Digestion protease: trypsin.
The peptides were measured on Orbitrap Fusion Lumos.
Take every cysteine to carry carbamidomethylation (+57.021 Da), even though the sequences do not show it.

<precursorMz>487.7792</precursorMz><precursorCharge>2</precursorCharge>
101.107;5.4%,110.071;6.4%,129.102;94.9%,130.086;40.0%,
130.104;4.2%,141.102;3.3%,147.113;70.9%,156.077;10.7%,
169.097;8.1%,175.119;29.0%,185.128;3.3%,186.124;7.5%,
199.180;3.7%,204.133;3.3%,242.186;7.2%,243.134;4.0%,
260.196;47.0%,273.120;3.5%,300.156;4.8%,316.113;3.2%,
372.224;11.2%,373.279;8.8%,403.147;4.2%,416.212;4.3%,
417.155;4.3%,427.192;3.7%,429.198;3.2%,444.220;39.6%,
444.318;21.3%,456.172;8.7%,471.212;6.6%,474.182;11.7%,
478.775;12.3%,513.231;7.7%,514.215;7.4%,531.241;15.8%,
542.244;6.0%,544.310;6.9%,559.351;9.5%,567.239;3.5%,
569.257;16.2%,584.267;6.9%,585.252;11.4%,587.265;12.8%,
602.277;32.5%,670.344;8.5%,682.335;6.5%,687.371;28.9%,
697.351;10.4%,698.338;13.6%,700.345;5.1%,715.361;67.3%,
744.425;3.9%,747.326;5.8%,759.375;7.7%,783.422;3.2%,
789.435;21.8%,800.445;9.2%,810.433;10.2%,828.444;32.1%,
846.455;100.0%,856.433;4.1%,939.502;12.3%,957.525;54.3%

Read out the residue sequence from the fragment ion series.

In neutral form, the 2+ precursor at m/z 487.7792 has a mass of 973.544 Da.

y ladder as read from the C-terminus, with water plus a proton (19.018) as the base:
y1 147.113: +128.095 = K
y2 260.196: +113.083 = L/I
y3 373.279: +113.083 = L/I
y4 444.318: +71.039 = A
y 789.435: +345.117 = unidentified residues
y 846.455: +57.020 = G
From the end of the y ladder to the whole peptide (MH+): 128.10 = K

b-ion ladder, read starting at the N-terminus, from a single proton (1.007):
b2 186.124: +185.117 = a gap consistent with G + K
b4 416.212: +230.088 = a gap consistent with E + T
b5 531.241: +115.029 = D
b6 602.277: +71.036 = A
b7 715.361: +113.084 = L/I
b8 828.444: +113.083 = L/I
Mass difference, last b ion to MH+ minus H2O: 128.10 = K

Partial sequence: KG{230.088}DALLK. Mass does not tell L from I, so L stands for either.

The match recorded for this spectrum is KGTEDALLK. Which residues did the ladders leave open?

230.088 Da is TE, whose residues add up to 230.090.
Total: 973.544 Da calculated, 973.544 Da from the precursor.

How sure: 99%
Explained peaks: 147.113 is y_1 +K | 260.196 is y_2 +L | 373.279 is y_3 +L | 444.318 is y_4 +A | 789.435 is y_7 +TED | 846.455 is y_8 +G | 186.124 is b_2 +KG | 416.212 is b_4 +TE | 531.241 is b_5 +D | 602.277 is b_6 +A | 715.361 is b_7 +L | 828.444 is b_8 +L | 129.102 is y_1-H2O | 130.086 is y_1-NH3 | 242.186 is y_2-H2O | 169.097 is b_2-NH3 | 513.231 is b_5-H2O | 514.215 is b_5-NH3 | 584.267 is b_6-H2O | 585.252 is b_6-NH3 | 697.351 is b_7-H2O | 698.338 is b_7-NH3 | 810.433 is b_8-H2O | 101.107 is a_1 | 687.371 is a_7 | 800.445 is a_8 | 478.775 is precursor-H2O^2 | 185.128 is internal-AL | 300.156 is internal-DAL | 316.113 is internal-EDA | 403.147 is internal-GTED | 429.198 is internal-EDAL | 130.104 is y_1-H2O iso1